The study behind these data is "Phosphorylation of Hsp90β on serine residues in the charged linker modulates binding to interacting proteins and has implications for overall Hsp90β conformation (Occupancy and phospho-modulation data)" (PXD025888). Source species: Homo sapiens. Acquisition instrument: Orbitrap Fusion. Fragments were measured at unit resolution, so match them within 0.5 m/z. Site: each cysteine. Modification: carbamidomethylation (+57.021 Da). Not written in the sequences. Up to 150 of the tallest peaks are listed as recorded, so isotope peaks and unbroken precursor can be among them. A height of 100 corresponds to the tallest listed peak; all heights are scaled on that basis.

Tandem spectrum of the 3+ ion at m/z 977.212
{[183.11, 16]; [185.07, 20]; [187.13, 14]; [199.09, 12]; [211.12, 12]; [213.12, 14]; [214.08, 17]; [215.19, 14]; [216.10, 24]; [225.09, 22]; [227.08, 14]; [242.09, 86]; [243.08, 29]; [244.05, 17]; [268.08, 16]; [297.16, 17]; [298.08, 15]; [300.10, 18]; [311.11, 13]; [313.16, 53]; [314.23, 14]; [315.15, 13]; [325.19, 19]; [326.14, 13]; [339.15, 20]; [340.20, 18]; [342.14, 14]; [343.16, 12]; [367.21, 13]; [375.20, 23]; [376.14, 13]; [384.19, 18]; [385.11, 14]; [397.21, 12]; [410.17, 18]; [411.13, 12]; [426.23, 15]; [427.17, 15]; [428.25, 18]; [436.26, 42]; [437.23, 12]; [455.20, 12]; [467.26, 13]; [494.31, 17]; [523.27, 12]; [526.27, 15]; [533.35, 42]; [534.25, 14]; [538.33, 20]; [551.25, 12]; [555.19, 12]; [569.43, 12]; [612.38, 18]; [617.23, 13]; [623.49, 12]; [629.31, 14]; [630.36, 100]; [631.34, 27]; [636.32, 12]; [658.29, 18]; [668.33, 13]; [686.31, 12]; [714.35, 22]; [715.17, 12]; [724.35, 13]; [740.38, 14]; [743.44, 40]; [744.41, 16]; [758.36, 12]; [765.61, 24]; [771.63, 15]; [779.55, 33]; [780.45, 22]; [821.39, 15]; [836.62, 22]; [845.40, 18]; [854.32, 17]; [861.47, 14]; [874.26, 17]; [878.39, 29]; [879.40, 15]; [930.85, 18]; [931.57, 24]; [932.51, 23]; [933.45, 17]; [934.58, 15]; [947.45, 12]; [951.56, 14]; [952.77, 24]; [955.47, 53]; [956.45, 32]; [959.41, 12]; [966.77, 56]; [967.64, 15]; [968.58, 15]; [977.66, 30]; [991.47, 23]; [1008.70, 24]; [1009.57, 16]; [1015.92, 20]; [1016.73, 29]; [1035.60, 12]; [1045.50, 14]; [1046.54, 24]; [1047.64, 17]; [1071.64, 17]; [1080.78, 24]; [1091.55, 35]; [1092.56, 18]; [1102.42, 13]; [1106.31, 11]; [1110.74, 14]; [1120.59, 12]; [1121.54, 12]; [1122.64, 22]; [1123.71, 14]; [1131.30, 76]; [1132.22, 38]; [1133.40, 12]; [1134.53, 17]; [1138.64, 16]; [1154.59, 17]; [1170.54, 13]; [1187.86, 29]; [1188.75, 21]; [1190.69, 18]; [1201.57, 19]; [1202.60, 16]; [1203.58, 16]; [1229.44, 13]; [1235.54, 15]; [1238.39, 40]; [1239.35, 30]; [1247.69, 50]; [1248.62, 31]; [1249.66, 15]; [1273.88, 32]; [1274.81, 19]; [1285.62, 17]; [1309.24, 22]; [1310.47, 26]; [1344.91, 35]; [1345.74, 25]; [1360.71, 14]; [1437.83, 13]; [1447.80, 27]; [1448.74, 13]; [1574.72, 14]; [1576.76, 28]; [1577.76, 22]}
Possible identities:
* LQAAATLTEVANGIESLGVK[Label:13C(6)15N(2)]PDLPPPPSK[Label:13C(6)15N(2)] - confident
Mods: a heavy SILAC label on K20 and a heavy SILAC label on K29
Calculated monoisotopic mass: 2928.6143 Da
Intensity explained: 39%
Bonds covered: 21 of 28
Protein's organism: Homo sapiens
Order not fixed by the main ion series: L1-A3, E9-V10, A11-N12, P21-D22, P27-K29
Peak identities: 214.08 a2, 225.09 b2-17 or y2-17, 242.09 y2 or b2, 313.16 b3, 339.15 y3, 367.21 b4-17, 384.19 b4, 436.26 y4, 455.20 b5, 533.35 y5, 534.25 y5 isotope, 630.36 y6, 631.34 y6 isotope, 724.35 y14^2, 743.44 y7, 744.41 y7 isotope, 845.40 y16^2, 874.26 y17^2, 955.47 y9, 956.45 y9 isotope, 966.77 y19^2, 1080.78 y21^2, 1091.55 y10, 1092.56 y10 isotope, 1131.30 y22^2, 1187.86 y23^2, 1190.69 y11, 1238.39 y24^2, 1247.69 y12, 1248.62 y12 isotope, 1273.88 y25^2, 1309.24 y26^2, 1344.91 y27^2 or b27^2, 1360.71 y13, 1447.80 y14, 1448.74 y14 isotope, 1576.76 y15, 1577.76 y15 isotope